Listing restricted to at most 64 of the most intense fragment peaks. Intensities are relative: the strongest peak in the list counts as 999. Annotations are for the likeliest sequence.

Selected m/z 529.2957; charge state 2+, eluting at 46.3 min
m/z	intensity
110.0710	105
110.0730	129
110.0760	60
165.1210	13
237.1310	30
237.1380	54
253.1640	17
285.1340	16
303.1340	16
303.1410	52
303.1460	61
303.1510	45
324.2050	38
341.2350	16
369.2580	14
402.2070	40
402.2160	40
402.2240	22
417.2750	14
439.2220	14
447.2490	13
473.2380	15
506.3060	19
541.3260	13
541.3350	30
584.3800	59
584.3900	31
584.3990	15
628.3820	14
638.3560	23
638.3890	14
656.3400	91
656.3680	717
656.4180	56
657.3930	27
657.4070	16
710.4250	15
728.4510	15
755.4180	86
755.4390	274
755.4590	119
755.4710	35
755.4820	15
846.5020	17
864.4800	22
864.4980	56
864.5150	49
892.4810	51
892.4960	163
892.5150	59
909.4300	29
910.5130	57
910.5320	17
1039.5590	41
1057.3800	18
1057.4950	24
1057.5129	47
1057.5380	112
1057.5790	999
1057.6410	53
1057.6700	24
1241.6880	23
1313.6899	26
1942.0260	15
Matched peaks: 1057.5790 (parent) | 656.3680 (b6) | 755.4390 (b7) | 892.4960 (b8) | 110.0710 (immonium H) | 303.1460 (y2) | 864.4980 (a8) | 402.2160 (y3) | 324.2050 (b3-NH3) | 541.3350 (b5) | 638.3560 (b6-H2O) | 341.2350 (b3) | 285.1340 (y2-H2O)
Likeliest peptide: ALRISDVHF
Confidence: high
Not ruled out: nothing close
Chemical formula: C48H76N14O13
Calculated mass: 1056.5716 Da
Intensity explained: 58%
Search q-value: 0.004
Source protein: Chromobox protein homolog 6 (CBX6, O95503)
Location: 89-97

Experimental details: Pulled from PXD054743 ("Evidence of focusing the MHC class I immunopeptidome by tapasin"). This one is from Homo sapiens. Conditions of this sample: strain: LCL 721.220; material: B-lymphoblast cell line; genotype: HLA-B*44:05 with tapasin; extract: MHC class I immunoaffinity purified peptides, acid eluted; fraction: 2. No protease was used to prepare these peptides. Which instrument? TripleTOF 5600.